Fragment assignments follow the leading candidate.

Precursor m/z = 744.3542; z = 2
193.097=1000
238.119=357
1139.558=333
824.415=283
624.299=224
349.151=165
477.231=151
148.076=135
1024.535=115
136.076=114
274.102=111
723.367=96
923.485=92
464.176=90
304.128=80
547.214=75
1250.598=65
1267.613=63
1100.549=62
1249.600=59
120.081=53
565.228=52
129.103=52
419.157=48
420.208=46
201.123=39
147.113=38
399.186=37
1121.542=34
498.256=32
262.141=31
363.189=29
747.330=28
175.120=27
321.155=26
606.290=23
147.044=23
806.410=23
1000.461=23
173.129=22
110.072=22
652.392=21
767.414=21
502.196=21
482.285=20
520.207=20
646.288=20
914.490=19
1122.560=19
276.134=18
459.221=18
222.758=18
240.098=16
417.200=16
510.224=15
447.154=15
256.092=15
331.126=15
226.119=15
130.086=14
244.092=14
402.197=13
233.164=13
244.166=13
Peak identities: 147.113 y1 +K, 262.141 y2 +D, 363.189 y3 +T, 420.208 y4 +G, 477.231 y5 +G, 624.299 y6 +F, 723.367 y7 +V, 824.415 y8 +T, 923.485 y9 +V, 1024.535 y10 +T, 1139.558 y11 +D, 1267.613 y12 +Q, 349.151 b2 +[+57.0215]-YQ, 464.176 b3 +D, 565.228 b4 +T, 129.103 y1-H2O, 130.086 y1-NH3, 402.197 y4-H2O, 459.221 y5-H2O, 606.290 y6-H2O, 806.410 y8-H2O, 1121.542 y11-H2O, 1249.600 y12-H2O, 1250.598 y12-NH3, 447.154 b3-NH3, 547.214 b4-H2O, 646.288 b5-H2O, 747.330 b6-H2O, 193.097 a1, 321.155 a2, 173.129 int(TV-CO), 201.123 int(TV), 244.092 int(QD), 256.092 int(GTD-H2O), 274.102 int(GTD), 331.126 int(GGTD), 417.200 int(DTVT), 120.081 imm F, 136.076 imm Y
Peptide call: [+57.0215]-YQDTVTVFGGTDK, 80%
Observed mass: 1486.694 Da

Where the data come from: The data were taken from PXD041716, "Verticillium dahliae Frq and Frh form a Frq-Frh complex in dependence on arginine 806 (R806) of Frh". The biological source of the sample is Verticillium dahliae JR2. Experimental condition: strain: JR2; material: mycelium; medium: simulated xylem medium; time: 2 days; extract: GFP pull-down eluate. Protein digestion was performed with trypsin. The mass spectrometer used for acquisition was Q Exactive HF. These are deconvoluted peaks, so an ion of higher charge, the precursor included, can appear at its 1+ m/z.